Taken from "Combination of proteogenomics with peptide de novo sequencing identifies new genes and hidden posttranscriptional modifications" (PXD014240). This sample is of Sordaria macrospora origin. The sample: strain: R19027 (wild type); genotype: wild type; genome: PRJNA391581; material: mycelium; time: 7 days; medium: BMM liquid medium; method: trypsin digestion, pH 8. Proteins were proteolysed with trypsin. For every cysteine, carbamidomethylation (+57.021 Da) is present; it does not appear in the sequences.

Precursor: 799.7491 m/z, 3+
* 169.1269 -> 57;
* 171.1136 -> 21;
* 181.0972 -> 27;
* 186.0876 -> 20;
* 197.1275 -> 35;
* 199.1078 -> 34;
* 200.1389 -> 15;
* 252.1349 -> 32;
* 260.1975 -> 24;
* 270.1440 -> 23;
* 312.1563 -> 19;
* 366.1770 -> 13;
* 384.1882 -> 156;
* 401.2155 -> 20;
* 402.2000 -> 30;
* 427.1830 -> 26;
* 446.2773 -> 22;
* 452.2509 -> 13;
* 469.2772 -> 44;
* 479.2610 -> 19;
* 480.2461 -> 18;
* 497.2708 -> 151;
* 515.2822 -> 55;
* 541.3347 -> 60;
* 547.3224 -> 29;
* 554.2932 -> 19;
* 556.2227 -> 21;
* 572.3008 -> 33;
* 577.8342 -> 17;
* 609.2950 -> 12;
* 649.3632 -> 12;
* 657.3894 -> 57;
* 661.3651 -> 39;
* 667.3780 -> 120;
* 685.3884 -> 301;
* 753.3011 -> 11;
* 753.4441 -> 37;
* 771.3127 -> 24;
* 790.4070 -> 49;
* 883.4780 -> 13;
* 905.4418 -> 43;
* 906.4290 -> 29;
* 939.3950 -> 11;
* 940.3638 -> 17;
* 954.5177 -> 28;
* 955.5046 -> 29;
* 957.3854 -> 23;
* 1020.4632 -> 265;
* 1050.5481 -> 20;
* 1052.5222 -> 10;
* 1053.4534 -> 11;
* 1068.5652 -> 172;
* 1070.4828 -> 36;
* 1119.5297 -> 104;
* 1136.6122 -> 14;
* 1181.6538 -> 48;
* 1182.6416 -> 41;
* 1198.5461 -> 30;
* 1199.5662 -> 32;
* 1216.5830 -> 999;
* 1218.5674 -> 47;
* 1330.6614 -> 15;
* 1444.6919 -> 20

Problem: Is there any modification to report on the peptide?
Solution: The answer is no.

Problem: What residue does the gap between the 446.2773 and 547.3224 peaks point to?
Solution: Spacing 101.0451 -> threonine (T), residue mass 101.0477.

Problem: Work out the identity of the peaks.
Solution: 171.1136 internal LG; 181.0972 internal PT-H2O; 186.0876 internal AN; 197.1275 internal PV; 199.1078 internal PT; 252.1349 internal PTA-H2O; 260.1975 y2; 270.1440 internal PTA; 312.1563 internal PVD; 384.1882 b4-H2O; 401.2155 internal TWI; 402.2000 b4; 427.1830 internal PVDD; 446.2773 y3; 497.2708 b5-H2O; 515.2822 b5; 547.3224 y4; 554.2932 b6-H2O; 556.2227 internal PVDDE; 572.3008 b6; 657.3894 a7; 661.3651 y5; 667.3780 b7-H2O; 685.3884 b7; 790.4070 y6; 883.4780 b9; 905.4418 y7; 954.5177 b10; 1020.4632 y8; 1050.5481 b11-H2O; 1068.5652 b11; 1119.5297 y9; 1181.6538 b12; 1199.5662 y10-NH3; 1216.5830 y10

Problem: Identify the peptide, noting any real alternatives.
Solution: GSKELGIPTANLPVDDENTWIK
Posterior probability: 99%
Close rivals: -

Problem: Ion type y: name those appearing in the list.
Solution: y2, y3, y4, y5, y6, y7, y8, y9 and y10.